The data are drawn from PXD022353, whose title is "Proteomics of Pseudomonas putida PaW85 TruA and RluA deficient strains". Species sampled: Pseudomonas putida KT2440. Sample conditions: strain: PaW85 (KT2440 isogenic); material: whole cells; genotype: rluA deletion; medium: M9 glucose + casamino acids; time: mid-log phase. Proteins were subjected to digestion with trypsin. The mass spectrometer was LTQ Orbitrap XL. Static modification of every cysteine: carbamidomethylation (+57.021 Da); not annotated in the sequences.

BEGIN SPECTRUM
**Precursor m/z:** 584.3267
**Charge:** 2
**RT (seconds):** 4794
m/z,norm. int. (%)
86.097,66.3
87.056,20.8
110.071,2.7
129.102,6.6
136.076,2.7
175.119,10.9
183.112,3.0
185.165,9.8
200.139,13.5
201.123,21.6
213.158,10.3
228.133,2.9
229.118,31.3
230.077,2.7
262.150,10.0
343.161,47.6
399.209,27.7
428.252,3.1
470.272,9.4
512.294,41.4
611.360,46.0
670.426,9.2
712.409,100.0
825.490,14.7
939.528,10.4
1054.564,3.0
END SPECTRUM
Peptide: LDNLTVIHSR
Confidence in the match: almost certain
Formula: C50H86N16O16
Monoisotopic mass: 1166.6408 Da
Error: -1.6 ppm
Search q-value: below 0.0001
Protein: Ribosomal RNA small subunit methyltransferase G (rsmG, P0A124)
Organism: Pseudomonas putida
Precursor neutral mass: 1166.639 Da
Fragment assignments: {"86.097": "L/I immonium", "87.056": "N immonium", "110.071": "H immonium", "175.119": "y1", "185.165": "int VI-28", "200.139": "int NL-28", "201.123": "a2", "213.158": "int VI", "228.133": "int NL", "229.118": "b2", "230.077": "int DN", "262.150": "y2", "343.161": "b3", "399.209": "y3", "428.252": "int NLTV", "470.272": "y8^2", "512.294": "y4", "611.360": "y5", "712.409": "y6", "825.490": "y7", "939.528": "y8", "1054.564": "y9"}